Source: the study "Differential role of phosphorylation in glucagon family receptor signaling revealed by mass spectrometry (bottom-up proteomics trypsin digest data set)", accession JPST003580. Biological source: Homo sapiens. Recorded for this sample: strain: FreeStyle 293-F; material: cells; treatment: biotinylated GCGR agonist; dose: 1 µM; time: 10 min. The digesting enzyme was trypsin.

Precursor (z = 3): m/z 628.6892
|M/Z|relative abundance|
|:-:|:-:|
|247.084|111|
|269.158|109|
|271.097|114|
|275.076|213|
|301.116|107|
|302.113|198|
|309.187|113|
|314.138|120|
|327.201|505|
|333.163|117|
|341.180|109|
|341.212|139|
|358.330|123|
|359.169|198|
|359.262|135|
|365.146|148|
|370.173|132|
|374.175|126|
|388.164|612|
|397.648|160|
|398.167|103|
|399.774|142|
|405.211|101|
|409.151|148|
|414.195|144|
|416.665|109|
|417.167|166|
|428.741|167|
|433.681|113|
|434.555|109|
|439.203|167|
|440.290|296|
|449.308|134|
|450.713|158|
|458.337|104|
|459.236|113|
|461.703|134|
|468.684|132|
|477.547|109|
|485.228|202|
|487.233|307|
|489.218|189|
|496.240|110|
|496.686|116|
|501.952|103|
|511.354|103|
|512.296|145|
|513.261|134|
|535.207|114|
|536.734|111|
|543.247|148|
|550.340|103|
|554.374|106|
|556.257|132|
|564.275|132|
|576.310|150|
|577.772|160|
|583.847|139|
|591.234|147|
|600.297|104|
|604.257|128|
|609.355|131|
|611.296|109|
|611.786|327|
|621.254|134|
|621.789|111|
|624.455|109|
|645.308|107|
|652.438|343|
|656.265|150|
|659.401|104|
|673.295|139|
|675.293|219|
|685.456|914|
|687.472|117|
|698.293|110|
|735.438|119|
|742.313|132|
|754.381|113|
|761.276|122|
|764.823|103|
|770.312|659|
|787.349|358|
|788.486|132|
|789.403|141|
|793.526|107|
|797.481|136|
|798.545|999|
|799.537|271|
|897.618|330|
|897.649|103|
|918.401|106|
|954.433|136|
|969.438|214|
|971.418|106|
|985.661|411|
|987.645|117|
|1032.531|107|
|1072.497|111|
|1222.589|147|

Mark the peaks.
359.262 y3, 458.337 y4, 685.456 y6, 798.545 y7, 399.774 y7 2+, 897.618 y8, 449.308 y8 2+, 275.076 b2, 388.164 b3, 487.233 b4, 673.295 b6, 787.349 b7, 770.312 b7-NH3, 969.438 b9-H2O, 247.084 a2, 459.236 a4, 301.116 int(DAN), 327.201 int(VLN), 414.195 int(DANL)

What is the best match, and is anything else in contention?
[Carbamidomethyl]-GC[Carbamidomethyl]IVDANLSVLNLVIVK (0.85)

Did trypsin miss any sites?
It has none.

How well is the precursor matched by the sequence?
The error is -4.9 ppm, given a calculated m/z of 628.6923.

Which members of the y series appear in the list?
y3, y4, y6, y7 and y8.

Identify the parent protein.
Small ribosomal subunit protein eS6 (RPS6, P62753), residues 99 to 115.